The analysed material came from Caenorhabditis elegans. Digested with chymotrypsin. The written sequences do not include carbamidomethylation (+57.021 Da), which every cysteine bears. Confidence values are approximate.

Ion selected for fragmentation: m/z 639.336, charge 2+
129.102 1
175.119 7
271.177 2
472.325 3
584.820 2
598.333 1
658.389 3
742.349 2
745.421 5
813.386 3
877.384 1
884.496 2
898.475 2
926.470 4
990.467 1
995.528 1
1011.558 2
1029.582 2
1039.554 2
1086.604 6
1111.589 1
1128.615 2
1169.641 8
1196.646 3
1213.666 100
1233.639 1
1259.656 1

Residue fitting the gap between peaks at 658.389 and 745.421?
The step is 87.032; serine (S) has residue mass 87.032 and matches it.

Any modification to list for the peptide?
Yes, it bears oxidation on M2.

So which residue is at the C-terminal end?
Arginine [R].

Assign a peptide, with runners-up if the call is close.
TM[+15.9949]QRSGEAIIR
Probability correct: 99%

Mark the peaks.
175.12,y1
271.18,y2-17
472.33,y4
658.39,y6
742.35,b7-64
745.42,y7
813.39,b8-64
877.38,b8
884.50,y8-17
926.47,b9-64
990.47,b9
1029.58,y9
1039.55,b10-64

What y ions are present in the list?
y1, y4, y6, y7 and y9.

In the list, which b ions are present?
b8 and b9.